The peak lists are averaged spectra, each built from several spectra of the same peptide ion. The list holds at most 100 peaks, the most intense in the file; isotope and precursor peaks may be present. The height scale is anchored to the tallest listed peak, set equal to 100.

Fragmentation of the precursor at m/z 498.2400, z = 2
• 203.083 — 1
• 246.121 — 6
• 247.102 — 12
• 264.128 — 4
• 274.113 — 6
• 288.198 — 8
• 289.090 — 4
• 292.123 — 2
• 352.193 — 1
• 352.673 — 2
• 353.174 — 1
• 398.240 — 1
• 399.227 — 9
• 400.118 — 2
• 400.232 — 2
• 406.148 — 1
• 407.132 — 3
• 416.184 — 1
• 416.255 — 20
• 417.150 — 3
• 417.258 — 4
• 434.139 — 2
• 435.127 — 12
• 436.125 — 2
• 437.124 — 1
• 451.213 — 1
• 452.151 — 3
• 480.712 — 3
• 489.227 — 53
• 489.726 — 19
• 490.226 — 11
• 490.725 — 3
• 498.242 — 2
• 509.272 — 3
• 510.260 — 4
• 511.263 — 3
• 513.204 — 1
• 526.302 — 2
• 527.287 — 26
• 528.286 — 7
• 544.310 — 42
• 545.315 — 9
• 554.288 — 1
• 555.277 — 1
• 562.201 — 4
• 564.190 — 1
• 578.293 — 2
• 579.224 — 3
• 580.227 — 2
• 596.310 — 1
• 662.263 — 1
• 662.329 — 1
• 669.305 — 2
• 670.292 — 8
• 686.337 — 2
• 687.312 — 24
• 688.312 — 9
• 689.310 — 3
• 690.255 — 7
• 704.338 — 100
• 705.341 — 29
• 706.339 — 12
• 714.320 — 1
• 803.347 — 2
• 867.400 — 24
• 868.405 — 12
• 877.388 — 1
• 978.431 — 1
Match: QYC[Carbamidomethyl]QQLR
Match confidence: almost certain, 99%
PTMs: carbamidomethylation on C3
Formula: C41H66N14O13S
Stretches of unproven order: L6-R7
Fragment matches:
288.198  y2+
416.255  y3+
544.310  y4+
704.338  y5+
352.673  y5++
867.400  y6+
292.123  b2+
452.151  b3+
398.240  y3-H2O+
399.227  y3-NH3+
526.302  y4-H2O+
527.287  y4-NH3+
687.312  y5-NH3+
274.113  b2-H2O+
434.139  b3-H2O+
435.127  b3-NH3+
562.201  b4-H2O+
690.255  b5-H2O+
264.128  a2+
489.227  precursor-H2O++
289.090  int C[Carbamidomethyl]Q
417.150  int C[Carbamidomethyl]QQ
353.174  y5++ M+1
400.232  y3-NH3+ M+1
417.258  y3+ M+1
436.125  b3-NH3+ M+1
489.726  precursor-H2O++ M+1
490.226  precursor-H2O++ M+2
490.725  precursor-H2O++ M+3
528.286  y4-NH3+ M+1
545.315  y4+ M+1
688.312  y5-NH3+ M+1
689.310  y5-NH3+ M+2
705.341  y5+ M+1
706.339  y5+ M+2
868.405  y6+ M+1

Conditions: Taxon: Zea mays. Fragmentation = CID.